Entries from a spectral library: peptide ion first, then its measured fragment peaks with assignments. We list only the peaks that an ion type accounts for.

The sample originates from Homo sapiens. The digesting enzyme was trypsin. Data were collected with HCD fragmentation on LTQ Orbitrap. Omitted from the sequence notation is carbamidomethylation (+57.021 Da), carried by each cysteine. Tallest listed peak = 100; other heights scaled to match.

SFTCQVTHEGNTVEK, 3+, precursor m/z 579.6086
120.081	62	F immonium
129.102	34	y(1)-H2O
130.087	14	y(1)-NH3
147.113	28	y(1)
173.129	9	internal VT-CO
201.124	6	internal VT
207.113	100	a(2)
235.108	15	b(2)
258.145	15	y(2)-H2O
262.086	11	internal TC
276.156	13	y(2)
557.284	6	y(10)++
612.803	8	y(11)-NH3++
701.323	16	y(12)++
751.850	21	y(13)++
776.388	10	y(7)
913.443	8	y(8)
1014.479	14	y(9)
1113.554	6	y(10)
How sure: 90%

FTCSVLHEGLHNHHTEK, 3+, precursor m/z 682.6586
120.081	100	F immonium
129.103	9	y(1)-H2O
130.086	6	y(1)-NH3
133.043	20	C(cam) immonium
147.113	10	y(1)
221.129	44	a(2)
249.124	15	b(2)
251.151	5	internal LH
329.129	7	internal CSV-H2O
347.139	8	internal CSV
377.204	12	y(3)
391.144	7	b(3)-H2O
514.264	12	y(4)
599.955	6	y(15)+++
633.636	5	y(16)+++
651.321	10	y(5)
660.811	5	y(11)-H2O++
669.820	20	y(11)++
717.853	5	y(12)-NH3++
726.359	19	y(12)++
765.366	10	y(6)
775.897	8	y(13)++
810.408	7	y(14)-H2O++
810.905	8	y(14)-NH3++
819.412	25	y(14)++
890.424	10	y(15)-H2O++
890.920	15	y(15)-NH3++
899.430	33	y(15)++
902.424	8	y(7)
949.952	15	y(16)++
1072.528	13	y(9)
1201.576	10	y(10)
1338.631	10	y(11)
How sure: 99%